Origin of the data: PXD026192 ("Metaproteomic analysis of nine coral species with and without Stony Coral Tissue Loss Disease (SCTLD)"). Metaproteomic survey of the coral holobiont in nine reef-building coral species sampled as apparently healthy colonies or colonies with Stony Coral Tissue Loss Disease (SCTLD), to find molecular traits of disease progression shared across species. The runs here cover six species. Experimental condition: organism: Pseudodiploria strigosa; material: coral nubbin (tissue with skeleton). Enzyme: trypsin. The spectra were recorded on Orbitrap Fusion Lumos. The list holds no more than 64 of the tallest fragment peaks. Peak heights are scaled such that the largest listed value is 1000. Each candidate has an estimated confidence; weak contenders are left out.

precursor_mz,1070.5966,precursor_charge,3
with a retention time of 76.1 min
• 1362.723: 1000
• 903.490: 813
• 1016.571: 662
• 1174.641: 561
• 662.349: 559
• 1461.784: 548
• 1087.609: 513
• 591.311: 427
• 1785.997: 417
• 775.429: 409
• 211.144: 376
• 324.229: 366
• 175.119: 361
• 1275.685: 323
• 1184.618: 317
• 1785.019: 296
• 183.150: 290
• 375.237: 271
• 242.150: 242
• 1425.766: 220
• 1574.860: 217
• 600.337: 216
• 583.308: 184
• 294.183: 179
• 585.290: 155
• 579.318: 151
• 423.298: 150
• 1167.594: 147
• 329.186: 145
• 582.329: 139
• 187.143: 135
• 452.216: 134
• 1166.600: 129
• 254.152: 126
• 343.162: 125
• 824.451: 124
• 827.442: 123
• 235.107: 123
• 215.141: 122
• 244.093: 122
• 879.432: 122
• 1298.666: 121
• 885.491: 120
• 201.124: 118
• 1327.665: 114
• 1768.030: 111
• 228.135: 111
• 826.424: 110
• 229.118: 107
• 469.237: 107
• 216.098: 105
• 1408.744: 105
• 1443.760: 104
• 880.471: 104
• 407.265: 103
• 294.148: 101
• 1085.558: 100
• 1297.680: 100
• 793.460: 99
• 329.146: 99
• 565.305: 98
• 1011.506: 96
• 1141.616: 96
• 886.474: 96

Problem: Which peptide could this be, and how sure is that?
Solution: GTITNILEENVLQPLLVSTSAIQLASETVR
Reliability: 99%

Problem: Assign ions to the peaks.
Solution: {"y1": 175.12, "y3": 375.24, "y5": 591.31, "y6": 662.35, "y7": 775.43, "y8": 903.49, "y9": 1016.57, "y10": 1087.61, "y11": 1174.64, "y12": 1275.69, "y13": 1362.72, "y14": 1461.78, "y15": 1574.86, "y17": 1785.02, "b6": 600.34, "b10": 1085.56, "b11": 1184.62, "b12": 1297.68, "b13": 1425.77, "y8-H2O": 885.49, "y8-NH3": 886.47, "y11-NH3 2+": 579.32, "y14-H2O": 1443.76, "b3-H2O": 254.15, "b5-H2O": 469.24, "b6-H2O": 582.33, "b6-NH3": 583.31, "b8-H2O": 824.45, "b11-H2O": 1166.60, "b11-NH3": 1167.59, "b13-NH3": 1408.74, "internal PL-CO": 183.15, "internal TI-CO": 187.14, "internal TV": 201.12, "internal PL": 211.14, "internal TI": 215.14, "internal TN": 216.10, "internal NI": 228.14, "internal LQ": 242.15, "internal EN": 244.09, "internal PLL": 324.23, "internal ENV": 343.16, "internal PLLV": 423.30}

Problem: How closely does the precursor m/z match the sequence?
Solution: The expected m/z is 1070.5924, making the error +3.9 ppm.

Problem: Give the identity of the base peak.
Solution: At m/z 1362.723 the ion is y13, which denotes the last 13 residues (STSAIQLASETVR), charge 1+.

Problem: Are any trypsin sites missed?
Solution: There are none.

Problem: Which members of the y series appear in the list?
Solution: y1, y3, y5, y6, y7, y8, y9, y10, y11, y12, y13, y14, y15 and y17.